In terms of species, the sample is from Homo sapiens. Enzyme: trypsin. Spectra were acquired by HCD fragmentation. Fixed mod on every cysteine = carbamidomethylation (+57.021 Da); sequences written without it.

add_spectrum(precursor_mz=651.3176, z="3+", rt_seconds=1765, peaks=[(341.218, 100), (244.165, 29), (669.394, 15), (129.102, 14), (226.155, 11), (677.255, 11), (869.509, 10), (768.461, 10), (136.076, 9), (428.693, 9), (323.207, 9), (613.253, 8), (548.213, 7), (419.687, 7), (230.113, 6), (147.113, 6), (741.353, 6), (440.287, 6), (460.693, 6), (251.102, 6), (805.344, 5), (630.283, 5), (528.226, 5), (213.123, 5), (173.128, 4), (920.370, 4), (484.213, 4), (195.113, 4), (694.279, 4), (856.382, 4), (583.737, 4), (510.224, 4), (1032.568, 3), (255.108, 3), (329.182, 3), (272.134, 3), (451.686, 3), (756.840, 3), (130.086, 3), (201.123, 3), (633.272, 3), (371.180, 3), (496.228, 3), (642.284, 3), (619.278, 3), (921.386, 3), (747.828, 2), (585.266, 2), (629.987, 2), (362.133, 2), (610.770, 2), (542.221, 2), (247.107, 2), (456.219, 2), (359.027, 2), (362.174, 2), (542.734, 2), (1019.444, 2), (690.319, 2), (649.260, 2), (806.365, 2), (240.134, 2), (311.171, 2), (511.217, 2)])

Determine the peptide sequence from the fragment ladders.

The neutral mass calculated from the precursor m/z 651.3176 and charge 3+ is 1950.931 Da.

From the C-terminus, the y series, with water plus one proton (19.018) as its origin:
y1 147.113: +128.095 = K
y2 244.165: +97.052 = P
y3 341.218: +97.053 = P
y4 440.287: +99.069 = V
y6 669.394: +229.107 = possibly Q + T
y7 768.461: +99.067 = V
y8 869.509: +101.048 = T
y9 1032.568: +163.059 = Y
Remaining mass between the last y ion and MH+: 919.37 = an unassigned stretch

The b ladder begins at 1.007 (a proton) and is read from the N-terminus:
b2 272.134: +271.127 = possibly D + R
b4 548.213: +276.079 = possibly E + M(+15.99)
b5 677.255: +129.042 = E
b6 805.344: +128.089 = K
b7 920.370: +115.026 = D

What the steps support is <271.127><276.079>EKDYTV<229.107>VPPK; they leave the rest open.

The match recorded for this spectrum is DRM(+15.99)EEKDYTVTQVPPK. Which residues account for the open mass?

Gap 271.127 -> DR (271.128)
Gap 276.079 -> M(+15.99)E (276.078)
Gap 229.107 -> TQ (229.106)
Peptide mass: 1950.936 Da (calculated).

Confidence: very strong, 99%
Fragment assignments: 129.102 (y1-H2O), 130.086 (y1-NH3), 136.076 (Y immonium), 147.113 (y1), 173.128 (TV-CO internal), 195.113 (PP internal), 201.123 (TV internal), 226.155 (y2-H2O), 230.113 (TQ internal), 244.165 (y2), 255.108 (b2-NH3), 272.134 (b2), 311.171 (VTQ-H2O internal), 323.207 (y3-H2O), 329.182 (VTQ internal), 341.218 (y3), 440.287 (y4), 451.686 (b7-H2O²⁺), 460.693 (b7²⁺), 484.213 (b4-CH4SO), 542.221 (b8²⁺), 548.213 (b4), 583.737 (b9-H2O²⁺), 613.253 (b5-CH4SO), 629.987 (parent-CH4SO³⁺), 633.272 (b10-H2O²⁺), 642.284 (b10²⁺), 649.260 (a5), 669.394 (y6), 677.255 (b5), 741.353 (b6-CH4SO), 747.828 (b12-H2O²⁺), 756.840 (b12²⁺), 768.461 (y7), 805.344 (b6), 806.365 (b13²⁺), 856.382 (b7-CH4SO), 869.509 (y8), 920.370 (b7), 1019.444 (b8-CH4SO), 1032.568 (y9)